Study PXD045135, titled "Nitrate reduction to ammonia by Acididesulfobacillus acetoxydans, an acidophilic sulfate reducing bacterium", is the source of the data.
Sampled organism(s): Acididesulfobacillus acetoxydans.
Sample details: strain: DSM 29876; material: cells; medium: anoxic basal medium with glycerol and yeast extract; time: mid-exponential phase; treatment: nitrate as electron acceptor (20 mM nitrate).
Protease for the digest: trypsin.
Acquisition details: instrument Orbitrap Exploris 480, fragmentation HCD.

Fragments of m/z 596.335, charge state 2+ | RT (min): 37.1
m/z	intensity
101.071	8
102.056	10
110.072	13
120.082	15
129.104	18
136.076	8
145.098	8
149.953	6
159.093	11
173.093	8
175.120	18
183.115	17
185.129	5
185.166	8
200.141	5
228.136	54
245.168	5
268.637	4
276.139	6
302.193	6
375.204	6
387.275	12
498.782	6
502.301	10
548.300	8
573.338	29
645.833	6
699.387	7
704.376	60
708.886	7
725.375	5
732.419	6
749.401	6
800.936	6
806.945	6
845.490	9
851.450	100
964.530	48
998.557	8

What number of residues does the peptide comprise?
The peptide has 11 residues.

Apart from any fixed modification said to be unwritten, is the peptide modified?
Nope.

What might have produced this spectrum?
GAVLFMADLVR 0.99

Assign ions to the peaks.
175.12 y1 | 387.28 y3 | 502.30 y4 | 573.34 y5 | 704.38 y6 | 851.45 y7 | 964.53 y8 | 228.14 b3 | 101.07 a2 | 200.14 a3 | 120.08 imm F

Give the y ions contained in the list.
y1, y3, y4, y5, y6, y7 and y8.

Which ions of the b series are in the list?
b3.